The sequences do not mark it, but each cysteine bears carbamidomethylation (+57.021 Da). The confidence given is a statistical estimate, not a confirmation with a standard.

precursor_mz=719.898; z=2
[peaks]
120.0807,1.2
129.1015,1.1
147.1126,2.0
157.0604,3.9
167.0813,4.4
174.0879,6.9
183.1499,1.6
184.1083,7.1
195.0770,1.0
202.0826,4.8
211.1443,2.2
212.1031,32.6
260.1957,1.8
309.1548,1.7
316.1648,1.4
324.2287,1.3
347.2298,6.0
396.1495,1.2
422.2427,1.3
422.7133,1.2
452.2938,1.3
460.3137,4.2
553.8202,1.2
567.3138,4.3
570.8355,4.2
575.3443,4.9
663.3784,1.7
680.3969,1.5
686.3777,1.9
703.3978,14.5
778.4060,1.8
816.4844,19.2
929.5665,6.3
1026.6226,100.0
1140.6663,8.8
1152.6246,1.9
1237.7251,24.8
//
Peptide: NSPNPLIQDISLK
ID confidence: near certain, 99%
Mods: none
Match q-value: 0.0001
Taxon: Trichoplusia ni
Measured neutral mass: 1437.781 Da
Order taken from the database: N1-S2
Fragment annotation: 129.1015 -> y1-H2O, 147.1126 -> y1, 174.0879 -> a2, 183.1499 -> int. PL-CO, 184.1083 -> int. PN-CO, 202.0826 -> b2, 211.1443 -> int. PL, 212.1031 -> int. PN, 260.1957 -> y2, 309.1548 -> int. PNP, 324.2287 -> int. PLI, 347.2298 -> y3, 396.1495 -> b4-NH3, 422.2427 -> int. PNPL, 460.3137 -> y4, 567.3138 -> int. PLIQD, 570.8355 -> y10++, 575.3443 -> y5, 680.3969 -> int. PLIQDI, 686.3777 -> y6-NH3, 703.3978 -> y6, 816.4844 -> y7, 929.5665 -> y8, 1026.6226 -> y9, 1140.6663 -> y10, 1237.7251 -> y11

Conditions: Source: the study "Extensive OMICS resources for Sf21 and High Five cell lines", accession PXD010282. Organisms in this study: Spodoptera frugiperda and Trichoplusia ni. Sample conditions: strain: High Five; material: cells; extract: tryptic peptides, high pH reversed-phase prefractionated; method: MaxQuant Andromeda peak list, HCD FTMS. The protease used was trypsin. Peaks come from MaxQuant's processed lists, in which most multiply charged fragments are given as 1+.